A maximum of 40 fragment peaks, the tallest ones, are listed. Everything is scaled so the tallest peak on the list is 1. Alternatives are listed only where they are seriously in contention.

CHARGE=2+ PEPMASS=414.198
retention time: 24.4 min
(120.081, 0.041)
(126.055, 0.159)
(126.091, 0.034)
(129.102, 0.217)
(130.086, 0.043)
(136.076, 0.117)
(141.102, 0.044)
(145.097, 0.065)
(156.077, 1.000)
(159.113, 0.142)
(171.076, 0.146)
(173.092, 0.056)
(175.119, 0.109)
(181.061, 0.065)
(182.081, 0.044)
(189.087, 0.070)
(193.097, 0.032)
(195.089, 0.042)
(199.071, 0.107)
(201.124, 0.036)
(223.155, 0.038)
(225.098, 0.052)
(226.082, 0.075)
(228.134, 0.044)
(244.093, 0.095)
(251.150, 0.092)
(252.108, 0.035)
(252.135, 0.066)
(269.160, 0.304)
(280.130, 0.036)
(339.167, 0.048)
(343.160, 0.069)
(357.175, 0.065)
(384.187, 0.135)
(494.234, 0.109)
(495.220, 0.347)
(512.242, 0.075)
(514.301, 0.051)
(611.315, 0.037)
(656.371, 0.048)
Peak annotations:
mz,ion
156.077,y(1) +H
269.160,y(2) +L
384.187,y(3) +D
512.242,y(4) +Q
611.315,y(5) +V
251.150,y(2)-H2O
494.234,y(4)-H2O
495.220,y(4)-NH3
199.071,b(2)-H2O
189.087,a(2)
228.134,int VQ
244.093,int QD
343.160,int VQD
357.175,int QDL
Suggested sequence: ESVQDLH
Conf.: very strong, 99%
Modifications: none
Formula: C34H54N10O14
Monoisotopic mass: 826.3821 Da
Share of listed intensity explained: 58%
Backbone bonds with an ion: 5 of 6
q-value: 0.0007
Measured neutral mass: 826.381 Da
Order taken from the database: E1-S2

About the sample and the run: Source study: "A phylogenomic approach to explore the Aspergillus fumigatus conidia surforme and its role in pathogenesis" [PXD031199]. Sample conditions: material: conidial surface peptides (trypsin shaving); medium: potato dextrose agar. The digestion used trypsin. Instrument for these spectra: Q Exactive HF.